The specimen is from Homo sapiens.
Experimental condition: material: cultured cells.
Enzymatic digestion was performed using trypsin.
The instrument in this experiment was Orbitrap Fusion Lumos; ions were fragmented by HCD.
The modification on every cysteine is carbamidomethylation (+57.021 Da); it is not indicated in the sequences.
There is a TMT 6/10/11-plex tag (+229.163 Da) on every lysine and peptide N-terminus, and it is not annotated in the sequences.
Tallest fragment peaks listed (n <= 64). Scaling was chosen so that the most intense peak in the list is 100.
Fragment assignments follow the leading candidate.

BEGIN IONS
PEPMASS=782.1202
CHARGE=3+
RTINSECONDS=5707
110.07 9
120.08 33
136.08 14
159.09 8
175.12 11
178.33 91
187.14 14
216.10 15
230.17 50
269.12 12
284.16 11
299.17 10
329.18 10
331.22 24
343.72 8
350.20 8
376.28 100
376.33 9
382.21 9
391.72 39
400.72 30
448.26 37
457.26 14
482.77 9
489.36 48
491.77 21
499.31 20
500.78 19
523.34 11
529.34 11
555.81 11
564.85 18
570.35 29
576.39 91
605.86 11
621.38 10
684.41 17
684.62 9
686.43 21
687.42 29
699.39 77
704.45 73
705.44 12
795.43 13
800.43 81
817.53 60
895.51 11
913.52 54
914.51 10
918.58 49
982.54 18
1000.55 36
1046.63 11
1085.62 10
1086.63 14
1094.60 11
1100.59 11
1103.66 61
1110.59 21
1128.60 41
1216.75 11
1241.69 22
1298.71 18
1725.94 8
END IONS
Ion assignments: 376.28 is y1; 489.36 is y2; 576.39 is y3; 704.45 is y4; 817.53 is y5; 918.58 is y6; 1103.66 is y8; 1216.75 is y9; 331.22 is b1; 499.31 is b3; 570.35 is b4; 699.39 is b5; 800.43 is b6; 913.52 is b7; 1000.55 is b8; 1128.60 is b9; 1241.69 is b10; 1298.71 is b11; 686.43 is y4-18; 687.42 is y4-17; 343.72 is y4-18^2; 1086.63 is y8-17; 895.51 is b7-18; 982.54 is b8-18; 1110.59 is b9-18; 216.10 is internal-SQ; 299.17 is internal-QLG; 329.18 is internal-LSQ; 230.17 is tag ion
Best match: TPAAETLSQLGQTLQSLK
Conf.: 99%
Modifications: only the fixed ones; Formula: C97[13C]8H180N24[15N]2O33; Monoisotopic mass: 2343.3415 Da; Precursor mass error: -1.2 ppm; Intensity explained: 65%; Backbone bonds with an ion: 16 of 17; Protein match: Neuronal pentraxin-1 (NPTX1, Q15818); Position in protein: 124-141; Organism: Homo sapiens